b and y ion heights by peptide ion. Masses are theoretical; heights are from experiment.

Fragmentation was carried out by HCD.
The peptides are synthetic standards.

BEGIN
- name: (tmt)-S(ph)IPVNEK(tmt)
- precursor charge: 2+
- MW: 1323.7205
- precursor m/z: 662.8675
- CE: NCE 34
M/Z Relative ion
376.2757 230 y1
397.1686 390 b1
408.2448 80 y5 2+
464.7869 10 y6 2+
505.3183 90 y2
510.2526 40 b2
619.3613 200 y3
706.3738 30 b4
718.4297 50 y4
815.4824 1000 y5
928.5665 160 y6
949.4594 20 b6
END

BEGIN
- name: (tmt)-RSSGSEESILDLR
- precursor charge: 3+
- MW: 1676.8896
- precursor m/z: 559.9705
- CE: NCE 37
M/Z Relative ion
175.1190 170 y1
193.6393 20 b1 2+
288.2030 1000 y2
352.6981 20 b5 2+
403.2299 120 y3
417.2194 90 b6 2+
481.7407 160 b7 2+
516.3140 70 y4
525.2567 310 b8 2+
581.7987 140 b9 2+
617.3568 10 b4
629.3981 40 y5
638.3408 60 b10 2+
695.8542 490 b11 2+
704.3889 10 b5
716.4301 90 y6
752.3962 10 b12 2+
833.4315 30 b6
845.4727 50 y7
962.4741 40 b7
1049.5061 80 b8
1162.5901 20 b9
END

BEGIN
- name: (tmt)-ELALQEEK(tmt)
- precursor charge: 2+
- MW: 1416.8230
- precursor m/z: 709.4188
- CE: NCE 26
M/Z Relative ion
359.2128 1000 b1
376.2757 740 y1
472.2969 790 b2
505.3183 760 y2
543.3340 860 b3
634.3609 540 y3
656.4180 810 b4
762.4195 910 y4
784.4766 450 b5
875.5035 760 y5
913.5192 540 b6
946.5406 890 y6
1042.5618 590 b7
1059.6248 720 y7
END

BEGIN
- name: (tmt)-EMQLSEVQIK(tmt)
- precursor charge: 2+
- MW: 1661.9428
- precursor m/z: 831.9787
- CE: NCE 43
M/Z Relative ion
359.2128 1000 b1
376.2757 710 y1
489.3598 320 y2
490.2533 560 b2
617.4184 210 y3
618.3119 810 b3
716.4868 130 y4
731.3959 280 b4
818.4280 240 b5
845.5294 50 y5
932.5614 80 y6
947.4705 360 b6
1045.6455 40 y7
1046.5389 130 b7
1174.5975 80 b8
1287.6816 20 b9
END

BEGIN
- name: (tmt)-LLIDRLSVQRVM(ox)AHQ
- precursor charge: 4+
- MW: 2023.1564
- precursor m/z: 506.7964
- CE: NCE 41
M/Z Relative ion
147.0764 1000 y1
284.1353 203 y2
343.2543 406 b1
355.1725 47 y3
420.7789 312 b5 2+
456.3383 469 b2
475.3031 391 b10 3+
477.3209 47 b6 2+
508.3259 141 b11 3+
520.8369 281 b7 2+
557.3376 156 b12 3+
569.4224 203 b3
570.3711 219 b8 2+
581.0167 109 b13 3+
626.7030 125 b14 3+
634.4004 188 b9 2+
684.4493 422 b4
712.4510 31 b10 2+
761.9852 47 b11 2+
END

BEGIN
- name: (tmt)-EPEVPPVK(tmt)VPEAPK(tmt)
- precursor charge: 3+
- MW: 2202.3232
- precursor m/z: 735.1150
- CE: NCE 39
M/Z Relative ion
359.2128 1000 b1
376.2757 210 y1
456.2656 40 b2
473.3285 790 y2
544.3656 280 y3
585.3082 630 b3
613.8973 90 y7 2+
667.9078 480 b8 2+
673.4082 70 y4
684.3766 540 b4
711.9579 120 y9 2+
717.4421 200 b9 2+
760.4843 570 y10 2+
770.4610 790 y5
781.4293 40 b5
810.0184 30 y11 2+
830.4897 40 b11 2+
866.0083 30 b12 2+
869.5294 110 y6
923.0662 80 y13 2+
1226.7872 20 y7
END

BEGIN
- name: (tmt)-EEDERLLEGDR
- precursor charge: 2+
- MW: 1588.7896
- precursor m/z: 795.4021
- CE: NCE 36
M/Z Relative ion
175.1190 1000 y1
290.1459 20 y2
347.1674 330 y3
359.2128 130 b1
429.7432 50 y7 2+
444.7166 40 b5 2+
476.2100 50 y4
488.2554 120 b2
494.2645 340 y8 2+
501.2587 10 b6 2+
551.7780 60 y9 2+
557.8007 20 b7 2+
589.2940 60 y5
603.2823 680 b3
616.2993 130 y10 2+
622.3220 70 b8 2+
650.8328 30 b9 2+
702.3781 120 y6
708.3463 710 b10 2+
732.3250 120 b4
858.4792 20 y7
888.4260 60 b5
987.5218 110 y8
1001.5101 10 b6
1102.5487 20 y9
1114.5941 30 b7
1243.6367 160 b8
1300.6582 30 b9
1415.6852 440 b10
END

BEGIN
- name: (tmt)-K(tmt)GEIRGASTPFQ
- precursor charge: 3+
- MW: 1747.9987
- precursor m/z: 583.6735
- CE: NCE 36
M/Z Relative ion
147.0764 1000 y1
294.1448 180 y2
294.2177 20 b1 2+
387.2497 100 b3 2+
391.1976 220 y3
521.8423 50 b5 2+
585.8716 60 b7 2+
629.3876 160 b8 2+
679.9114 650 b9 2+
728.4378 120 b10 2+
773.4922 70 b3
801.9720 310 b11 2+
976.5211 30 y9
END

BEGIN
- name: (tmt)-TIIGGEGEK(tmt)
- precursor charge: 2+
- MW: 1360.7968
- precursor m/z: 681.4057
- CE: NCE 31
M/Z Relative ion
331.2179 530 b1
376.2757 370 y1
444.3019 720 b2
505.3183 30 y2
557.3860 740 b3
562.3398 450 y3
614.4075 210 b4
671.4290 50 b5
691.3824 100 y4
748.4039 240 y5
800.4716 300 b6
805.4253 1000 y6
857.4930 40 b7
918.5094 810 y7
986.5356 300 b8
1031.5934 500 y8
END

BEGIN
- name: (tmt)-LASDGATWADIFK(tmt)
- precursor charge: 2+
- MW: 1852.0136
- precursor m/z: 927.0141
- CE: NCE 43
M/Z Relative ion
343.2543 1000 b1
376.2757 780 y1
414.2914 560 b2
501.3234 200 b3
523.3442 640 y2
616.3503 800 b4
636.4282 520 y3
673.3718 340 b5
744.4089 370 b6
751.4551 170 y4
822.4922 170 y5
845.4566 300 b7
1008.5716 80 y6
1031.5359 70 b8
1102.5730 70 b9
1109.6193 50 y7
1180.6564 20 y8
1217.6000 290 b10
1237.6779 60 y9
1330.6841 30 b11
1439.7368 20 y11
1510.7739 20 y12
END

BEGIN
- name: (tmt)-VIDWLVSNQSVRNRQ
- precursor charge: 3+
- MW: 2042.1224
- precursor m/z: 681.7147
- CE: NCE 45
M/Z Relative ion
147.0764 40 y1
303.1775 50 y2
329.2386 260 b1
380.2146 20 y6 2+
417.2205 80 y3
442.3227 110 b2
444.2439 30 y7 2+
557.3496 1000 b3
573.3216 20 y4
594.3156 30 y10 2+
650.8577 30 y11 2+
743.4290 380 b4
743.8973 120 y12 2+
759.4220 20 y6
856.5130 140 b5
1088.5555 40 y9
1187.6239 30 y10
1300.7080 10 y11
END